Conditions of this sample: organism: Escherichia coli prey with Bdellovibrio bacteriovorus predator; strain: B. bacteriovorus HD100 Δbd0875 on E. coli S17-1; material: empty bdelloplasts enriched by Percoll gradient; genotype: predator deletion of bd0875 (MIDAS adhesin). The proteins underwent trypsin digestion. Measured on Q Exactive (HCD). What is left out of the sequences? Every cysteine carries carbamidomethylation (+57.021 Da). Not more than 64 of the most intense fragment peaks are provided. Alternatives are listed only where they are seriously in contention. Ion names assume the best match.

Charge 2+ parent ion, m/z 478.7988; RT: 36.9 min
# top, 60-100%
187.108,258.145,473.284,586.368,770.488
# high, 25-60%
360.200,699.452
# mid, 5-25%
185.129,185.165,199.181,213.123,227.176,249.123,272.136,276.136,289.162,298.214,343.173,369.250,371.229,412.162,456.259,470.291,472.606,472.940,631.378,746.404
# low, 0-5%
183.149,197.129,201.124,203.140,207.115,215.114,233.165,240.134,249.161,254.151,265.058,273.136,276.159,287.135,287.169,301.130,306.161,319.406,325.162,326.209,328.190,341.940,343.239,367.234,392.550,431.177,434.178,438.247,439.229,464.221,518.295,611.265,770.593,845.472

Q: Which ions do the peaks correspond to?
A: {"y3 +GGR": 289.162, "y4 +A": 360.200, "y5 +L": 473.284, "y6 +I": 586.368, "y7 +L": 699.452, "y8 +A": 770.488, "b2 +SV": 187.108, "b3 +A": 258.145, "b4 +L": 371.229, "y2-NH3": 215.114, "y3-NH3": 272.136, "y4-NH3": 343.173, "y5-NH3": 456.259, "b3-H2O": 240.134, "internal AL": 185.129, "internal LI-CO": 199.181, "internal LI": 227.176, "internal ALI": 298.214}

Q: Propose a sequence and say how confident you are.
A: SVALILAGGR
Reliability: 99%